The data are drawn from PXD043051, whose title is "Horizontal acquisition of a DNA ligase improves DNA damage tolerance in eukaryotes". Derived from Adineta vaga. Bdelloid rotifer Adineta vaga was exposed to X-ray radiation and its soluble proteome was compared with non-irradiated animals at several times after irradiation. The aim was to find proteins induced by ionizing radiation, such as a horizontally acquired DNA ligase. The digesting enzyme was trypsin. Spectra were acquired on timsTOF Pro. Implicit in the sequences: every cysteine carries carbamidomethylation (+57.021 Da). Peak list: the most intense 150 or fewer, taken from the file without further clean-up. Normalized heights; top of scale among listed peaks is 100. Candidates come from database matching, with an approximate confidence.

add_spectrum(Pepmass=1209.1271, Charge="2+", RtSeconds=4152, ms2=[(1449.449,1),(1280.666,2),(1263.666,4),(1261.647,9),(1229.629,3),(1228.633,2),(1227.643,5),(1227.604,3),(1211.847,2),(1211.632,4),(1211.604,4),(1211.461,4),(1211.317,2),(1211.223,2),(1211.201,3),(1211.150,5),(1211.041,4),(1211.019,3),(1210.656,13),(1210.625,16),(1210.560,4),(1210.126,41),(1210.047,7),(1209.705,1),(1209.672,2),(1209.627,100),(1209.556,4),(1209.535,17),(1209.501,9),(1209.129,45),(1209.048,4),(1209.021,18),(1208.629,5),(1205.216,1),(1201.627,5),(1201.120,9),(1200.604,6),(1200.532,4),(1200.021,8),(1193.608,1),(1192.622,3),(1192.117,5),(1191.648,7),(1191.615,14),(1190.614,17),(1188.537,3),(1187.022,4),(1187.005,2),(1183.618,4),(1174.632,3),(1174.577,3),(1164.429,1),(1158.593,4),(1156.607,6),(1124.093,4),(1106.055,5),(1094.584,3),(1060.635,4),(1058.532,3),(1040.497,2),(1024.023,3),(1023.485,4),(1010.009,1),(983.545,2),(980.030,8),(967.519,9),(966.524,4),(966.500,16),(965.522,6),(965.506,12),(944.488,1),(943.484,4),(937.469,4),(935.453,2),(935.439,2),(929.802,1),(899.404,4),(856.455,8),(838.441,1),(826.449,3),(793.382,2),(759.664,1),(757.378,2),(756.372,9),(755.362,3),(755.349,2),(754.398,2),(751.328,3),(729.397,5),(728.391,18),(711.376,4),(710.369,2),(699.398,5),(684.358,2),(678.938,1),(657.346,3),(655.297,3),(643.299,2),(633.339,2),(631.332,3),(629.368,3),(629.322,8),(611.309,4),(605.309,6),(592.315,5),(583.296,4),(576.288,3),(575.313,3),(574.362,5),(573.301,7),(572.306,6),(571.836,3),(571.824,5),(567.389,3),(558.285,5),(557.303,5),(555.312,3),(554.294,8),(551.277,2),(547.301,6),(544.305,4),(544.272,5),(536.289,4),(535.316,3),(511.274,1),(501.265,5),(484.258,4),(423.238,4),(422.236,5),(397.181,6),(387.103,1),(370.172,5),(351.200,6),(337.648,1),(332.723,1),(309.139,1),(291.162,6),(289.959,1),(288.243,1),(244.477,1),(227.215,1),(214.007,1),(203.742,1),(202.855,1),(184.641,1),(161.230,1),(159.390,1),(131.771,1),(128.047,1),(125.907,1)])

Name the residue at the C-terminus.
Lysine, written K.

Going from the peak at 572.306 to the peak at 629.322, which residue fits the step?
The separation is 57.016, consistent with glycine (G) at residue mass 57.021.

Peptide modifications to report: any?
Negative.

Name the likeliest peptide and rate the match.
  ATTQGIGVQSNVAPQPIGFEAGFK (confidence 99%)

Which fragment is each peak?
351.200 [y3] | 422.236 [y4] | 544.272 [internal-PIGFE] | 544.305 [a6] | 551.277 [y5] | 554.294 [b6-H2O] | 572.306 [b6] | 611.309 [b7-H2O] | 629.322 [b7] | 631.332 [y12 2+] | 710.369 [b8-H2O] | 711.376 [b8-NH3] | 728.391 [b8] | 729.397 [b8 13C] | 755.362 [y7] | 838.441 [b9-H2O] | 856.455 [b9] | 943.484 [b10] | 944.488 [b10 13C] | 965.506 [y9] | 980.030 [y19 2+] | 1040.497 [b11-NH3] | 1156.607 [b12] | 1190.614 [y11] | 1191.615 [y11 13C] | 1192.622 [y11 13C2] | 1200.604 [p-NH3 2+] | 1209.129 [p 2+] | 1227.643 [b13] | 1261.647 [y12]